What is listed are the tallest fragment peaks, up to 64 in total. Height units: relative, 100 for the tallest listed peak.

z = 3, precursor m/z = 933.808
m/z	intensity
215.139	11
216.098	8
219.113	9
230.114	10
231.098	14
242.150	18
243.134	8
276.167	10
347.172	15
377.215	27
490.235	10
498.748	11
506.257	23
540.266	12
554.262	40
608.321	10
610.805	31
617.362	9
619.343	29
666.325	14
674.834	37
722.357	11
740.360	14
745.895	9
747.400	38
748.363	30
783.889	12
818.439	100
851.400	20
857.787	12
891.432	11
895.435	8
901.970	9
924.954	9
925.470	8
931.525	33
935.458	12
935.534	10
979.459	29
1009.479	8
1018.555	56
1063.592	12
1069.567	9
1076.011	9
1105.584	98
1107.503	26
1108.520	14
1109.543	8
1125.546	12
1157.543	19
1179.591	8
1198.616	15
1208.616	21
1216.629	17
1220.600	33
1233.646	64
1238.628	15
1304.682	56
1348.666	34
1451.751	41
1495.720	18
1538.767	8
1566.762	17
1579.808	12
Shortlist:
  TQNQHLEQQLQFAQSSIAQLETTR (prob. 99%)
Modified residues: none
Molecular formula: C118H191N37O42
Calculated mass: 2798.3947 Da
Backbone bonds with an ion: 18 of 23
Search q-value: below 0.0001
Protein: FI17814p1 (plx, E1JJ52)
Precursor neutral mass: 2798.402 Da
Annotated peaks: y2+ +TR at 276.167, y3+ +T at 377.215, y4+ +E at 506.257, y5+ +L at 619.343, y6+ +Q at 747.400, y7+ +A at 818.439, y8+ +I at 931.525, y9+ +S at 1018.555, y10+ +S at 1105.584, y11+ +Q at 1233.646, y12+ +A at 1304.682, y13+ +F at 1451.751, y14+ +Q at 1579.808, b2+ +TQ at 230.114, b6+ at 722.357, b7+ +E at 851.400, b8+ +Q at 979.459, b8++ at 490.235, b9++ +Q at 554.262, b10+ +L at 1220.600, b10++ at 610.805, b11+ +Q at 1348.666, b11++ at 674.834, b12+ +F at 1495.720, b12++ at 748.363, b13+ +A at 1566.762, b13++ at 783.889, b15++ +QS at 891.432, y11-NH3+ at 1216.629, y11-H2O++ at 608.321, y16-H2O++ at 901.970, b11-NH3++ at 666.325, a13+ at 1538.767, internal LE-CO at 215.139, internal QS at 216.098, internal FA at 219.113, internal ET at 231.098, internal QL at 242.150, internal LE at 243.134, internal QFA at 347.172

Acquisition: The sample was sourced from Drosophila melanogaster. Sample details: strain: S2R+; material: cells; genotype: control knockdown (lacZ dsRNA). Digestion: trypsin. MS instrument: Q Exactive Plus | fragmentation: HCD.